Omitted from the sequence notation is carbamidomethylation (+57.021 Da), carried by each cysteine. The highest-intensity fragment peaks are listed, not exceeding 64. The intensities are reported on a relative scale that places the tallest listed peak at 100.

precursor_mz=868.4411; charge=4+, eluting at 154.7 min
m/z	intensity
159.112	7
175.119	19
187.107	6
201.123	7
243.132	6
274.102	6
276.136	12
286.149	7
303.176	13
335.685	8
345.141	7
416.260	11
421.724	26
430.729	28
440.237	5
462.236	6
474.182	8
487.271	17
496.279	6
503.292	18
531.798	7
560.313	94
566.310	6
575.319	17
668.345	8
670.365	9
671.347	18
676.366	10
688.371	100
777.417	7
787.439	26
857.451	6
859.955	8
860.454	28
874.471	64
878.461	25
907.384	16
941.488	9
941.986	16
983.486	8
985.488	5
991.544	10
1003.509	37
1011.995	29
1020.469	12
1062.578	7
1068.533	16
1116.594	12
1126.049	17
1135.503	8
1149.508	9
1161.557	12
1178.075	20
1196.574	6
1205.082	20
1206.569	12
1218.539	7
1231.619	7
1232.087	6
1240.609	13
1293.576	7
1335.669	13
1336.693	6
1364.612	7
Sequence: M[Oxidation]KSVLTTTIASADLGGRYPSSSDLESVQGSLQR - 0.99
Molecular formula: C145H244N42O54S; Calculated monoisotopic mass: 3469.7359 Da; Matched intensity: 88%; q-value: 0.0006; Observed mass: 3469.735 Da
Peak annotations: internal-SV-CO at 159.112, y1 at 175.119, internal-SV at 187.107, internal-SL at 201.123, internal-LE at 243.132, internal-SAD at 274.102, b2 at 276.136, y2-NH3 at 286.149, y2 at 303.176, y6-H2O(2+) at 335.685, internal-ASAD at 345.141, y3 at 416.260, b8-H2O(2+) at 430.729, b4 at 462.236, internal-PSSSD at 474.182, b9-H2O(2+) at 487.271, b9(2+) at 496.279, y4 at 503.292, b10(2+) at 531.798, y5 at 560.313, b11-H2O(2+) at 566.310, b5 at 575.319, b13(2+) at 668.345, y6-H2O at 670.365, y6-NH3 at 671.347, b6 at 676.366, y6 at 688.371, b7 at 777.417, y7 at 787.439, y8-NH3 at 857.451, b17(2+) at 859.955, b8-H2O at 860.454, y8 at 874.471, b8 at 878.461, b18(2+) at 941.488, b18(2+) iso1 at 941.986, y18(2+) at 983.486, b9 at 991.544, y9 at 1003.509, y19(2+) at 1011.995, b10 at 1062.578, y20(2+) at 1068.533, y10 at 1116.594, y21(2+) at 1126.049, y22(2+) at 1161.557, b23(2+) at 1178.075, y23-NH3(2+) at 1196.574, y23(2+) at 1205.082, y11 at 1231.619, y24-NH3(2+) at 1232.087, y24(2+) at 1240.609, b13 at 1335.669

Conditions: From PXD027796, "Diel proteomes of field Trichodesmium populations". Conditions of this sample: organism: Trichodesmium; material: colonies of mixed morphology; setting: open ocean surface, subtropical Atlantic; extract: SDS protein extract, tryptic digest. Digestion protease: trypsin. MS instrument: Q Exactive HF.